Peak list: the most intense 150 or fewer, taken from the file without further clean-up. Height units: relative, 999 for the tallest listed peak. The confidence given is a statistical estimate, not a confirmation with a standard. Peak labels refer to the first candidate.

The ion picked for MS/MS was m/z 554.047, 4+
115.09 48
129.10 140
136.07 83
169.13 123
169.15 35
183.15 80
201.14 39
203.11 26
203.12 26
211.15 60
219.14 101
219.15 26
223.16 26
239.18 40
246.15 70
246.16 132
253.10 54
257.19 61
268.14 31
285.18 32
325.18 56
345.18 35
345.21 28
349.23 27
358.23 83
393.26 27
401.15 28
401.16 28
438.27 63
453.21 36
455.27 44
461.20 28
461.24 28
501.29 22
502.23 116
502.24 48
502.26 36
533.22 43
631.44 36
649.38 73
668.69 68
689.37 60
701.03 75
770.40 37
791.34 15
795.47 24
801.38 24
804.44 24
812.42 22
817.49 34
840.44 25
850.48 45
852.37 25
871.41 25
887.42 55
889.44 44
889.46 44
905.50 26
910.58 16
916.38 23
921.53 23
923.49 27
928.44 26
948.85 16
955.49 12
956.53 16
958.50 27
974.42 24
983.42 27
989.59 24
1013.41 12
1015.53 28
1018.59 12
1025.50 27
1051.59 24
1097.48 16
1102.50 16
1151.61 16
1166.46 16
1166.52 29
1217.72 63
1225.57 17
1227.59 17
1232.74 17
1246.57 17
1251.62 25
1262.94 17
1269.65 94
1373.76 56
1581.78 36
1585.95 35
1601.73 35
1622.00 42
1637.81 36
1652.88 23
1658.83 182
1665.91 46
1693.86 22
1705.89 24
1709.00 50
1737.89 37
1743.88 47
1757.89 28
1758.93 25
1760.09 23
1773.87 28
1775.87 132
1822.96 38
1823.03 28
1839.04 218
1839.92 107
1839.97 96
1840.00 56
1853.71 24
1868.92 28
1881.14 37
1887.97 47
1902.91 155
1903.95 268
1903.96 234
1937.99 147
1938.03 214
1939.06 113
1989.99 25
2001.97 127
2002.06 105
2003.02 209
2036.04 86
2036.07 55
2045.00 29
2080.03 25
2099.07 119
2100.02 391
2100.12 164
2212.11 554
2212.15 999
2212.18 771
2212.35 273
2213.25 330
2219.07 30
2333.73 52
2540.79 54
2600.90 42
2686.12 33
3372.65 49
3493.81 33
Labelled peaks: y2 (246.16), y6 (689.37), y6(2+) (345.18), y8 (889.44), y16 (1775.87), y17 (1903.95), y18 (2003.02), y19 (2100.02), b2 (211.15), b4 (438.27), y7-NH3 (801.38), y16-H2O (1757.89), y19-CH4SO (2036.07), b7-H2O (817.49), b9-CH4SO (989.59), a2 (183.15)
ID: LPVQLQRAM[Oxidation]AAEAEASREAR (90%)
Mods: oxidation on M9 | Bond coverage: 7 of 19 | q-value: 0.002 | Organism: Homo sapiens | Neutral mass: 2212.159 Da

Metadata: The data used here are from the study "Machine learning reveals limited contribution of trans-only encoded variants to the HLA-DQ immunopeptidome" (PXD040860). The biological source of the sample is Homo sapiens. Conditions of this sample: run type: fraction series; strain: IHW09090; material: HLA-homozygous B lymphoblastoid cells; medium: RPMI with 15% fetal bovine serum and sodium pyruvate; extract: HLA-DQ-bound peptides (SPVL3 antibody affinity eluate); fraction: RP-HPLC fraction 22. Proteolytic digestion was not part of the sample preparation. The instrument in this experiment was TripleTOF 5600.